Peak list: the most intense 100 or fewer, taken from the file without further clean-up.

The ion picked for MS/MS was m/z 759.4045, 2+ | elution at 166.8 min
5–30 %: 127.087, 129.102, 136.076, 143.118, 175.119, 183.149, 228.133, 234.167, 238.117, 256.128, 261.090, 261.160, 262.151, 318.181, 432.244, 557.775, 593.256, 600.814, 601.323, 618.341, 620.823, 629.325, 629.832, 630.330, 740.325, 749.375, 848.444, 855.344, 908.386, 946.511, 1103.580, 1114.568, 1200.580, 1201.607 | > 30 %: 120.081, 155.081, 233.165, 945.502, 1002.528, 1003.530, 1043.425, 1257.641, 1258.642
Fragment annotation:
* 432.24 = y4
* 618.34 = y6 +SV
* 749.38 = y7 +M
* 848.44 = y8 +V
* 945.50 = y9 +P
* 1002.53 = y10 +G
* 1103.58 = y11 +T
* 600.81 = y12++ +P
* 1257.64 = y13 +G
* 629.33 = y13++
* 261.16 = b2 +FI
* 318.18 = b3 +G
* 129.10 = y1-H2O
* 620.82 = y13-NH3++
* 233.17 = a2
* 127.09 = internal GP-CO
* 155.08 = internal GP
* 238.12 = internal GPT-H2O
* 256.13 = internal GPT
* 120.08 = imm(F)
* 234.17 = a2 isotope
* 629.83 = y13++ isotope
* 630.33 = y13++ 2nd isotope
* 946.51 = y9 isotope
* 1003.53 = y10 isotope
* 1258.64 = y13 isotope
Suggested sequence: FIGPTGPVMSVLGDK, almost certain
Modified residues: none
Monoisotopic mass: 1516.7960 Da
Intensity explained: 73%
Precursor neutral mass: 1516.794 Da
Residues whose order the peaks leave open: F1-I2, S10-V11, L12-K15

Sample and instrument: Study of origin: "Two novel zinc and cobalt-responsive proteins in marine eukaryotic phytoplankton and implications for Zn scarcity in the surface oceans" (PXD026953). The digestion used trypsin. Instrument for these spectra: Q Exactive.